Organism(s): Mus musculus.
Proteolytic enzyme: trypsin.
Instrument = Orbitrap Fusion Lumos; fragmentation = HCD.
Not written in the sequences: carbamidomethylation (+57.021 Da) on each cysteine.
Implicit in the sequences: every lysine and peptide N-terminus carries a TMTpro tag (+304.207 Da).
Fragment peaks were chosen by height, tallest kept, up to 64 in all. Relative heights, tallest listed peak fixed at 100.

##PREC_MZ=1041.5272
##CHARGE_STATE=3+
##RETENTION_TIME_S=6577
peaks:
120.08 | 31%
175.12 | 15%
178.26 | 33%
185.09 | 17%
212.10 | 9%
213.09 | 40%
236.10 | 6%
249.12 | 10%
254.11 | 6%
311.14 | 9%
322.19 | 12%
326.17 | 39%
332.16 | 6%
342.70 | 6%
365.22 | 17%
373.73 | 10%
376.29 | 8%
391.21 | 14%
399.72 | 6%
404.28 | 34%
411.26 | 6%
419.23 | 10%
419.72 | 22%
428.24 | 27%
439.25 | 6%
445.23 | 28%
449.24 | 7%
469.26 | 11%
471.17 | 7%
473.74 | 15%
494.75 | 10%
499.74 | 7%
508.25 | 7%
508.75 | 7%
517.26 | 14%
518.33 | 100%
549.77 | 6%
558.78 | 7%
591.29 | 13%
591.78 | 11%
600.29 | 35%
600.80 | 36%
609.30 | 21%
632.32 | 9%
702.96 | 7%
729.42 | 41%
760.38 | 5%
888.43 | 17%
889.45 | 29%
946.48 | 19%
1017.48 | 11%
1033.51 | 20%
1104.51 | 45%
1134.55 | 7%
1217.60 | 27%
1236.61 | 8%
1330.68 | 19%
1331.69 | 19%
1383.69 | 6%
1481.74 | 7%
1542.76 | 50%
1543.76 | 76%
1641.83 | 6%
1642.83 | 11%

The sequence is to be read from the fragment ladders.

The precursor m/z of 1041.5272 at charge 3+ translates to a neutral mass of 3121.560 Da.

y ladder, starting at 19.018 for water plus a proton, read from the C-terminus:
y1 175.12: +156.10 = R
y2 322.19: +147.07 = F
y3 469.26: +147.07 = F
y4 632.32: +163.06 = Y
y5 760.38: +128.06 = Q
y6 888.43: +128.05 = Q
y7 1017.48: +129.05 = E
y8 1104.51: +87.03 = S
y9 1217.60: +113.09 = L/I
y10 1330.68: +113.08 = L/I
y12 1542.76: +212.08 = a gap that could be D + P
y13 1641.83: +99.07 = V
Subtract the last y ion from the whole peptide (MH+): 1480.74 = residues left unassigned

Start at 1.007 (a proton) and follow the b series from the N-terminus:
b1 404.28: +403.27 = V with the terminal +304.21
b2 518.33: +114.05 = N
b4 729.42: +211.09 = a gap that could be N + P
b5 889.45: +160.03 = C(+57.02)
b6 946.48: +57.03 = G
b7 1033.51: +87.03 = S
b8 1134.55: +101.04 = T
b 1481.74: +347.19 = residues left unassigned

Combined: VN[211.09 Da]CGST[347.19 Da]V[212.08 Da]LLSEQQYFFR. These steps give only the mass of each gap. Any L could be I.

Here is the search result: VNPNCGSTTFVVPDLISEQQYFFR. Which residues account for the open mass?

211.09: PN, 211.096 by calculation
347.19: TFV, 347.185 by calculation
212.08: PD, 212.080 by calculation
The whole peptide comes to 3121.550 Da, against 3121.560 measured.

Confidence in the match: confident
Annotation: 175.12 = y1 | 322.19 = y2 | 469.26 = y3 | 632.32 = y4 | 760.38 = y5 | 888.43 = y6 | 1017.48 = y7 | 1104.51 = y8 | 1217.60 = y9 | 609.30 = y9^2 | 1330.68 = y10 | 1542.76 = y12 | 1641.83 = y13 | 404.28 = b1 | 518.33 = b2 | 729.42 = b4 | 889.45 = b5 | 946.48 = b6 | 1033.51 = b7 | 1134.55 = b8 | 1481.74 = b11 | 600.29 = y9-H2O^2 | 376.29 = a1 | 185.09 = internal PD-CO | 212.10 = internal NP | 213.09 = internal PD | 249.12 = internal TF | 326.17 = internal PDL | 439.25 = internal PDLI | 449.24 = internal TTFV | 120.08 = imm F | 600.80 = y9-H2O^2+i | 1331.69 = y10+i | 1543.76 = y12+i | 1642.83 = y13+i